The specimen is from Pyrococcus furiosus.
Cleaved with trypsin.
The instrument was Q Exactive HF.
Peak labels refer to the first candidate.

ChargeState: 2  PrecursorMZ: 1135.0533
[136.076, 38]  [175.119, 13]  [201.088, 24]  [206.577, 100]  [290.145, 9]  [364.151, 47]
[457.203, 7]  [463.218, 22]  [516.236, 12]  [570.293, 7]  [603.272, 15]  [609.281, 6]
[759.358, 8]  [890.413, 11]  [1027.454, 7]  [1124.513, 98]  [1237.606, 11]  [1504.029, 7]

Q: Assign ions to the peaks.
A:
175.119  y1 +R
290.145  y2 +D
516.236  y4 +PE
603.272  y5 +S
759.358  y7 +GV
890.413  y8 +M
1027.454  y9 +H
1124.513  y10 +P
1237.606  y11 +L
201.088  b2 +AE
364.151  b3 +Y
463.218  b4 +V
457.203  internal IDNN
609.281  internal PHMGVS
136.076  imm(Y)

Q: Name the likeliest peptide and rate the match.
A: AEYVIDNNLLPHMGVSPEDR
Est. probability: 99%

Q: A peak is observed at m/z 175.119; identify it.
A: At m/z 175.119 the ion is y1, which denotes the last residue (R), charge 1+.